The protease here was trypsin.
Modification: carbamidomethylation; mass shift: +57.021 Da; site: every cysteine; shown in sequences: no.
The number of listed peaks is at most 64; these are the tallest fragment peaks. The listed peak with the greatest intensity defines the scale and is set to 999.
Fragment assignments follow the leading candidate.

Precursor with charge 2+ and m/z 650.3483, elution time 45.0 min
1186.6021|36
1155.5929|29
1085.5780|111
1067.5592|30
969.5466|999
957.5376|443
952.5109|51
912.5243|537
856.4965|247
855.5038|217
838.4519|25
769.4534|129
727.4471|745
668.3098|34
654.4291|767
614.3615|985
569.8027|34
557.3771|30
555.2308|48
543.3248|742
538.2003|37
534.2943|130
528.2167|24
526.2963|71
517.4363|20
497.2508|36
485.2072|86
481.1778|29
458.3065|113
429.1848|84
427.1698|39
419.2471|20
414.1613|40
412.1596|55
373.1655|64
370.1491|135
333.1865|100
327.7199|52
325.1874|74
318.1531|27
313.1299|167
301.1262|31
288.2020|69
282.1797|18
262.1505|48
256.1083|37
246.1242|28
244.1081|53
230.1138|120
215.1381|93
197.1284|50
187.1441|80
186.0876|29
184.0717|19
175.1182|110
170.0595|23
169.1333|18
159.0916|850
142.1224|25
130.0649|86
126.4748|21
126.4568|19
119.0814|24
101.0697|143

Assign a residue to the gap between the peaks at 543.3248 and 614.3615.
The residue matching the gap of 71.0367 is alanine (A), residue mass 71.0371.

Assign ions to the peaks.
m/z 175.1182: y_1+
m/z 262.1505: y_2+
m/z 333.1865: y_3+
m/z 543.3248: y_5+
m/z 614.3615: y_6+
m/z 727.4471: y_7+
m/z 855.5038: y_8+
m/z 912.5243: y_9+
m/z 969.5466: y_10+
m/z 526.2963: y_5-NH3+
m/z 419.2471: y_8-H2O++
m/z 569.8027: y_11-NH3++
m/z 313.1299: b_3-H2O+
m/z 370.1491: b_4-H2O+
m/z 427.1698: b_5-H2O+
m/z 555.2308: b_6-H2O+
m/z 668.3098: b_7-H2O+
m/z 186.0876: internal GQ
m/z 244.1081: internal WG
m/z 282.1797: internal IAP
m/z 429.1848: internal WGGQ
m/z 101.0697: Imm-Q
m/z 159.0916: Imm-W

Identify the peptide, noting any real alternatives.
GSWGGQIAPIASR
Certainty: very likely, 90%
Competing matches: none

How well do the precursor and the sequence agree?
The computed m/z is 650.3438; the error is therefore +6.9 ppm.

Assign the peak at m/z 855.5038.
The peak at m/z 855.5038 is y_8+: the last 8 residues (QIAPIASR), charge 1+.